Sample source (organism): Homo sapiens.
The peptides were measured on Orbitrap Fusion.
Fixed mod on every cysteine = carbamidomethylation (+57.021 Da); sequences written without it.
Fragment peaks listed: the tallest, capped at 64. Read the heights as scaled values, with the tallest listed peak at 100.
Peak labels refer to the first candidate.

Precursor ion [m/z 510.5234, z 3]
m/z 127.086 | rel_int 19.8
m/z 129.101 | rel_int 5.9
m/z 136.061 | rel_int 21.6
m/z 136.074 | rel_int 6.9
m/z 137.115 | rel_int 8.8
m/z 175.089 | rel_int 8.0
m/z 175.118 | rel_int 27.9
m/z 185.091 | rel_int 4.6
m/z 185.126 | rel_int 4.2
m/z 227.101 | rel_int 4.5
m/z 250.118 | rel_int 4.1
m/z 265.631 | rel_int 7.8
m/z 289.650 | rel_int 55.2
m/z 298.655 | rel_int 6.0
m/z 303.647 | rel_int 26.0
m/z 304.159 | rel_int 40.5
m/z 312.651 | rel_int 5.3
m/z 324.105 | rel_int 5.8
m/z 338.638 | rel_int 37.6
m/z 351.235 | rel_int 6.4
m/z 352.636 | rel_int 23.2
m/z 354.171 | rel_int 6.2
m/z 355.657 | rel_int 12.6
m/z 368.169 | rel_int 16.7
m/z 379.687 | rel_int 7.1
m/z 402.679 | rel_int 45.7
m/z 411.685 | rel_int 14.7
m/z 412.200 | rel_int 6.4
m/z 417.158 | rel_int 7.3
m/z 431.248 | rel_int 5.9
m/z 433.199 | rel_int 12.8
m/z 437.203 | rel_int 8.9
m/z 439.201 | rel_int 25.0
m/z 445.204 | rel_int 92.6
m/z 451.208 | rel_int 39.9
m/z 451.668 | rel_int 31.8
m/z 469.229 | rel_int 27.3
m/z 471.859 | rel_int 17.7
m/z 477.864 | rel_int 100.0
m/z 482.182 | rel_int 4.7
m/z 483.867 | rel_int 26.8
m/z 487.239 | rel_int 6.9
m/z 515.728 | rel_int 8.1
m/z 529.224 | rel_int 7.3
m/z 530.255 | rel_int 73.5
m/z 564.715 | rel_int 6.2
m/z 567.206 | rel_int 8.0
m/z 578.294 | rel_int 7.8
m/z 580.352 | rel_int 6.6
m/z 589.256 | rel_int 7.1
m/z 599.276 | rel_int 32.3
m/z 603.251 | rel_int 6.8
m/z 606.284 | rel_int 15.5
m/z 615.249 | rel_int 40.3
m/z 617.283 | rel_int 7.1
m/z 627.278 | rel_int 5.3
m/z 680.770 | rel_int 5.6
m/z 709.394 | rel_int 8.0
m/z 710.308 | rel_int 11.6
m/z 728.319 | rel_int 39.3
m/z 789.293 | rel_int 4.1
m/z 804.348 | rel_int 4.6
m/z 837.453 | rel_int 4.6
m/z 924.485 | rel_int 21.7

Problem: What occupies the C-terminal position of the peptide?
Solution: It is arginine (R).

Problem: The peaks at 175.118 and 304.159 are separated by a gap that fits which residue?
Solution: Measured gap 129.041 versus residue mass 129.043: a match to glutamate (E).

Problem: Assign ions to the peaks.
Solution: y1+ (175.118); int PE (227.101); y4++ (265.631); b5-H3PO4++ (303.647); y2+ (304.159); b2+ (324.105); b5++ (352.636); b6-H3PO4++ (368.169); b3-H3PO4+ (412.200); b6++ (417.158); y3+ (433.199); b7-H3PO4++ (451.668); b4-H3PO4+ (469.229); precursor-H3PO4+++ (477.864); y7++ (482.182); y4+ (530.255); b9-H3PO4++ (564.715); b4+ (567.206); y5-H3PO4+ (599.276); b5-H3PO4+ (606.284); y6-H3PO4+ (728.319)

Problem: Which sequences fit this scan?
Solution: RS[+79.9663]WGHES[+79.9663]PEER
Match probability: 0.99
Other candidates: none in contention

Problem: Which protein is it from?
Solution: G patch domain-containing protein 8 (GPATCH8, Q9UKJ3), residues 1008 to 1018.

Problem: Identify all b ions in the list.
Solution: b2, b4, b5 and b6.